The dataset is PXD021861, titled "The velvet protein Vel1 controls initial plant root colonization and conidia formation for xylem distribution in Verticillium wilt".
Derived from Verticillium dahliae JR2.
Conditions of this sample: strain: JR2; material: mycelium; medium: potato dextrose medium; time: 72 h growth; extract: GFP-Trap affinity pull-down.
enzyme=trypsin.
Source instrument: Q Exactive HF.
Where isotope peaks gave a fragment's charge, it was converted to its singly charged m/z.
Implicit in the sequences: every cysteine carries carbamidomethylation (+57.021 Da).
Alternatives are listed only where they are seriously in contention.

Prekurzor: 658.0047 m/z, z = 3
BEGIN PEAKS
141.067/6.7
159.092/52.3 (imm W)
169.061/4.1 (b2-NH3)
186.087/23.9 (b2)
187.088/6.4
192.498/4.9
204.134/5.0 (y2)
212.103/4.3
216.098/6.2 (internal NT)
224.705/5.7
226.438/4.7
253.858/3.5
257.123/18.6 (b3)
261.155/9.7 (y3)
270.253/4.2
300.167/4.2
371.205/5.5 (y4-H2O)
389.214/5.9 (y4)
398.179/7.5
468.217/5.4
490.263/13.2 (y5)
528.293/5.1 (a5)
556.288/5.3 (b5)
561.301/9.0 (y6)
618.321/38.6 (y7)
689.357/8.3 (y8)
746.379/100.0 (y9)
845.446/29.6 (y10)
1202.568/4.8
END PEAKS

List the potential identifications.
ANAWLLNTGWVGAGATQGGK, probability 99%

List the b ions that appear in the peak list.
b2, b3 and b5.

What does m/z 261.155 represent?
The peak at m/z 261.155 comes from y3, that is, the last 3 residues (GGK), charge 1+.